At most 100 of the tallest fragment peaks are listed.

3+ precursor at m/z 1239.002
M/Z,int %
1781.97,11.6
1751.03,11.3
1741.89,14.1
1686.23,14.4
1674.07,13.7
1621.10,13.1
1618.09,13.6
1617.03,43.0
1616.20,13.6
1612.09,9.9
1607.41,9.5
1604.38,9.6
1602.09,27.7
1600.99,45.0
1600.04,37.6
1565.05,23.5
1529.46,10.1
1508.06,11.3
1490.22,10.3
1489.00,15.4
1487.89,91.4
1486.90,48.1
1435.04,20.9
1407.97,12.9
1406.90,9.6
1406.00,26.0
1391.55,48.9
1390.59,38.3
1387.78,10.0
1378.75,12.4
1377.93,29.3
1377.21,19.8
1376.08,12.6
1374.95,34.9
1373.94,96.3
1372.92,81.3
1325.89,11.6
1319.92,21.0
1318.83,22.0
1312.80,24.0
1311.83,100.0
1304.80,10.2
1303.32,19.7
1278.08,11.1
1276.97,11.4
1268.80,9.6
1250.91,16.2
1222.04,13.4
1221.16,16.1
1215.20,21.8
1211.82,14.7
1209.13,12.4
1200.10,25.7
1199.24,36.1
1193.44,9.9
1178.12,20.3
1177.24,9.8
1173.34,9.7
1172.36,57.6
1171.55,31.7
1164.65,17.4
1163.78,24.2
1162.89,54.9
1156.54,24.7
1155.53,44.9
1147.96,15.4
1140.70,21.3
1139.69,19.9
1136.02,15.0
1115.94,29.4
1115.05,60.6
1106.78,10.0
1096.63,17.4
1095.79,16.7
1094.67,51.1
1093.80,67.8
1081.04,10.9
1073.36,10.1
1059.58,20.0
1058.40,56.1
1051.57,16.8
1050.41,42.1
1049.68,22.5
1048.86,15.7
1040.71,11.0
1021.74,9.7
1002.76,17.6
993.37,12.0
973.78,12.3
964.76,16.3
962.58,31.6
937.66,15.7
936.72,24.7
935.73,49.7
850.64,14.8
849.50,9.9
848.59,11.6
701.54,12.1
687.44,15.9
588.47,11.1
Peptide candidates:
- LEELGVHAIMPGASPIGSGQ[Deamidated]GILNPLNLSFIIEQAK (prob. 50%)
- LEELGVHAIMPGASPIGSGQGILNPLN[Deamidated]LSFIIEQAK (prob. 25%)
- LEELGVHAIMPGASPIGSGQGILN[Deamidated]PLNLSFIIEQAK (prob. 5%)
Protein match: Thiazole synthase (thiG, O31618) | Organism: Bacillus subtilis | Measured neutral mass: 3713.984 Da
Identified fragments (first sequence):
588.47: y(5)
701.54: y(6)
848.59: y(7)
935.73: y(8)
936.72: y(8) isotope
962.58: b(9)
964.76: b(20)-H2O++
973.78: b(20)++
1048.86: y(9)
1093.80: b(10)
1094.67: b(10) isotope
1115.05: b(23)++
1155.53: y(22)++
1162.89: y(10)
1163.78: y(10) isotope
1172.36: b(24)++
1199.24: y(23)++
1311.83: y(26)++
1318.83: b(13)
1319.92: b(13) isotope
1372.92: y(12)
1377.21: y(27)++
1387.78: b(14)-H2O
1406.00: b(14)
1406.90: b(14) isotope
1486.90: y(13)
1508.06: b(30)++
1600.04: y(14)
1600.99: y(14) isotope
1616.20: y(32)++
1621.10: b(32)++

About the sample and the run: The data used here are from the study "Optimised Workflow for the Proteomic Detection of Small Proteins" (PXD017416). Sample organism: Bacillus subtilis subsp. subtilis str. 168. Protein digestion was performed with trypsin. Fragmentation by CID. Low-resolution MS/MS; allow 0.5 m/z on fragment masses.